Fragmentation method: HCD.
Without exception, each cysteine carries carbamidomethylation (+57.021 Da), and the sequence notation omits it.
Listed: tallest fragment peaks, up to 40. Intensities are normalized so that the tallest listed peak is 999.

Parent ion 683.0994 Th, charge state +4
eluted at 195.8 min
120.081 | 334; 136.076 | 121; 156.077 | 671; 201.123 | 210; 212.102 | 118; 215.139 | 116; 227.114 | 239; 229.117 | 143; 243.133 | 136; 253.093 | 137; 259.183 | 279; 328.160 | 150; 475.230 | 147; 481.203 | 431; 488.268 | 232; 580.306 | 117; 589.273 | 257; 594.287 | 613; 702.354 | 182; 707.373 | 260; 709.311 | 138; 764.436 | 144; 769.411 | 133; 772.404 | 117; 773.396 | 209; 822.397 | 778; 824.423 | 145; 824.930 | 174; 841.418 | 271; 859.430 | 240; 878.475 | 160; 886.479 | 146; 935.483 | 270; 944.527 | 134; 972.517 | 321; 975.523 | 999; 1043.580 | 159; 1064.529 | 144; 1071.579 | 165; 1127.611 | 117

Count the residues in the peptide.
Residues: 24.

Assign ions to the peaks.
156.077 -> y1, 227.114 -> y2, 328.160 -> y3, 475.230 -> y4, 589.273 -> y5, 702.354 -> y6, 773.396 -> y7, 886.479 -> y8, 1127.611 -> y10, 769.411 -> y14^2, 229.117 -> b2, 481.203 -> b4, 594.287 -> b5, 707.373 -> b6, 822.397 -> b7, 935.483 -> b8, 1064.529 -> b9, 824.423 -> y15-18^2, 824.930 -> y15-17^2, 201.123 -> a2, 215.139 -> int. LE-28, 243.133 -> int. LE, 253.093 -> int. DH, 120.081 -> immonium F

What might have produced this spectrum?
LDHDIIDLEQTATHLQLALNFTAH
Assignment confidence: confident, 99%
Runners-up: none in contention

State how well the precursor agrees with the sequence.
The calculated m/z equals 683.1028; accordingly, the error equals -5.0 ppm.